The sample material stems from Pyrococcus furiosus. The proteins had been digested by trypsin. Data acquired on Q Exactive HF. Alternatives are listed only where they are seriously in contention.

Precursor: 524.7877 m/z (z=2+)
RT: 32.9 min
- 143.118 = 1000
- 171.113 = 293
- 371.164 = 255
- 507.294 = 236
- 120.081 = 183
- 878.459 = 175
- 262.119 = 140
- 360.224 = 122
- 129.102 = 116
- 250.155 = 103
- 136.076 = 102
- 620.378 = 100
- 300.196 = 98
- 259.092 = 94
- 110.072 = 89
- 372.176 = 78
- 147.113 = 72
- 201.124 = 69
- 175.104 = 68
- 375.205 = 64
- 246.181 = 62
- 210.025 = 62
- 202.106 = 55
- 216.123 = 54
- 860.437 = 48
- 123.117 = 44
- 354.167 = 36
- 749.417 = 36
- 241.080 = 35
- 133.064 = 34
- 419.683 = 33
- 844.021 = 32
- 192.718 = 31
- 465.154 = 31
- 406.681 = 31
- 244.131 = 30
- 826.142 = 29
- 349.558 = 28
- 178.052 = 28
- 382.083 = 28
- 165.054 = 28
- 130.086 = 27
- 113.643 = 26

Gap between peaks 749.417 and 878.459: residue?
They sit 129.042 apart, and that matches glutamate (E) (residue mass 129.043).

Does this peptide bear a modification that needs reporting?
No, there is none to report.

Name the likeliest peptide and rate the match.
* AVEEIFNVK (almost certain)

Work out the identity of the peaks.
imm. F (120.08); y1-H2O (129.10); y1-NH3 (130.09); a2 (143.12); y1 (147.11); b2 (171.11); int. EE-H2O (241.08); y2 (246.18); int. EE (259.09); int. FN (262.12); int. EEI-H2O (354.17); y3 (360.22); int. EEI (372.18); int. IFN (375.21); y4 (507.29); y5 (620.38); y6 (749.42); y7-H2O (860.44); y7 (878.46)

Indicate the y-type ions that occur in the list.
y1, y2, y3, y4, y5, y6 and y7.

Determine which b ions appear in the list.
b2.

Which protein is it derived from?
Large ribosomal subunit protein uL23 (rpl23, Q8U000), residues 42 to 50.